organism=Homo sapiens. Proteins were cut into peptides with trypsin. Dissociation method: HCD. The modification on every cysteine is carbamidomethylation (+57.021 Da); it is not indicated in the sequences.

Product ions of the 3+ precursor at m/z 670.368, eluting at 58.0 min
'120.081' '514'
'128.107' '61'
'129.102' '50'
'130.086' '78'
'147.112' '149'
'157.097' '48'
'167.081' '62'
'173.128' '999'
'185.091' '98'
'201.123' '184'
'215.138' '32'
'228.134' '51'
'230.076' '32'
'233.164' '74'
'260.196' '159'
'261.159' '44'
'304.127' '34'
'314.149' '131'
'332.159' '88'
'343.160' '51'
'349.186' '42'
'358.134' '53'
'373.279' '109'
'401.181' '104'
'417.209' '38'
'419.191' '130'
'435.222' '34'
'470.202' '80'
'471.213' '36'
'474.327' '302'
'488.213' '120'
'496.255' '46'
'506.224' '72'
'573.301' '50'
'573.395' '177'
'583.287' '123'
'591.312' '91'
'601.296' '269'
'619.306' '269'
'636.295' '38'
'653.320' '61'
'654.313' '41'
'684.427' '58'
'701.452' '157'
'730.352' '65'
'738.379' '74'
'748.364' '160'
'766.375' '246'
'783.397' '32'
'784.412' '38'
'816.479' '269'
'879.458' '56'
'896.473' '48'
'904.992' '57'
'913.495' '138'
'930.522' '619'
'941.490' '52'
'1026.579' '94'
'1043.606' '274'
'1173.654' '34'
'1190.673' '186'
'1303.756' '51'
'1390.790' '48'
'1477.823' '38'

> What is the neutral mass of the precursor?
2008.082 Da, the result of (m/z minus 1.00728) times 3.

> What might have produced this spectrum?
SIPSFSSLFLNDQVTLLK
Est. probability: 0.99

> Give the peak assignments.
y1 at 147.112, y2 at 260.196, y3 at 373.279, y4 at 474.327, y5 at 573.395, y6 at 701.452, y7 at 816.479, y8 at 930.522, y9 at 1043.606, y10 at 1190.673, y11 at 1303.756, y12 at 1390.790, y13 at 1477.823, y16++ at 904.992, b2 at 201.123, b6 at 619.306, y1-H2O at 129.102, y1-NH3 at 130.086, y6-NH3 at 684.427, y8-NH3 at 913.495, y9-NH3 at 1026.579, y10-NH3 at 1173.654, y16-NH3++ at 896.473, b6-H2O at 601.296, a2 at 173.128, a6 at 591.312, internal-PS-CO at 157.097, internal-PS-H2O at 167.081, internal-PS at 185.091, internal-TL at 215.138, internal-LN at 228.134, internal-ND at 230.076, internal-LF-CO at 233.164, internal-LF at 261.159, internal-PSF-H2O at 314.149, internal-PSF at 332.159, internal-LND at 343.160, internal-NDQ at 358.134, internal-PSFS at 419.191, internal-FSSL at 435.222, internal-PSFSS at 506.224, Imm-F at 120.081

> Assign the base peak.
m/z 173.128 is labelled a2, which refers to the first 2 residues (SI), charge 1+, minus CO.